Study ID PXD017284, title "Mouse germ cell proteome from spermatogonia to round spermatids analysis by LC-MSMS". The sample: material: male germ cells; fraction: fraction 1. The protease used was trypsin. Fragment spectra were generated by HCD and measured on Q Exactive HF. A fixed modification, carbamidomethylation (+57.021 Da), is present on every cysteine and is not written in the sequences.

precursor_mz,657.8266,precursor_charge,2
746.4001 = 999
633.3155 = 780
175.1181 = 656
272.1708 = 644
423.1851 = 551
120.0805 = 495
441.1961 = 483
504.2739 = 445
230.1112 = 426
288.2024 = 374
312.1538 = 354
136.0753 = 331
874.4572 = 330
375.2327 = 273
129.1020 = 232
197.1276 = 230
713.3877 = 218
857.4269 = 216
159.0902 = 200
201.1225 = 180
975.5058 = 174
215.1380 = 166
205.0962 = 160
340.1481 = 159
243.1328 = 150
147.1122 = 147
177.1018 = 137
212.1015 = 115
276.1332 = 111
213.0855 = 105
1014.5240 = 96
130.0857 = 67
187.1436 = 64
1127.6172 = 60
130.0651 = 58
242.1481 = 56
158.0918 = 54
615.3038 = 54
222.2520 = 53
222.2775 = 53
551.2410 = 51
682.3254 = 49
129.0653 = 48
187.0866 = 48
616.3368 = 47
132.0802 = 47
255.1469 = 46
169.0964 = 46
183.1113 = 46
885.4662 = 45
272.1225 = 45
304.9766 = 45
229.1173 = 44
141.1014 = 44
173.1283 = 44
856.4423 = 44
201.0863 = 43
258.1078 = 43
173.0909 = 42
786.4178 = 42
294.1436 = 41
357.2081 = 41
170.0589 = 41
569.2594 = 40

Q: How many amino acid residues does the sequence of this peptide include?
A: The peptide has 11 residues.

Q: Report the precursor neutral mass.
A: The neutral mass is 1313.639 Da, from (m/z − 1.00728) × 2.

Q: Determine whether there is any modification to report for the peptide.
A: Yes, it carries cyclisation to pyroglutamate on the N-terminus.

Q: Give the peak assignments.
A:
mz,ion
158.0918,y1-NH3
173.1283,internal SI-CO
175.1181,y1
183.1113,internal SI-H2O
187.1436,internal IT-CO
197.1276,internal IT-H2O
201.1225,internal SI
212.1015,internal TQ-H2O
215.1380,internal IT
229.1173,internal DI
230.1112,internal TQ
242.1481,internal QL
243.1328,internal LE
288.2024,y2
312.1538,a3
340.1481,b3
375.2327,y3
423.1851,b4-H2O
441.1961,b4
504.2739,y4
551.2410,b5-H2O
569.2594,b5
615.3038,y5-H2O
633.3155,y5
746.4001,y6
856.4423,y7-H2O
857.4269,y7-NH3
874.4572,y7
975.5058,y8

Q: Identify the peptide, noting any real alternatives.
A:
* [Gln->pyro-Glu]-QDITQLEESIR | very strong

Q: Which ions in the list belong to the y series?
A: y1, y2, y3, y4, y5, y6, y7 and y8.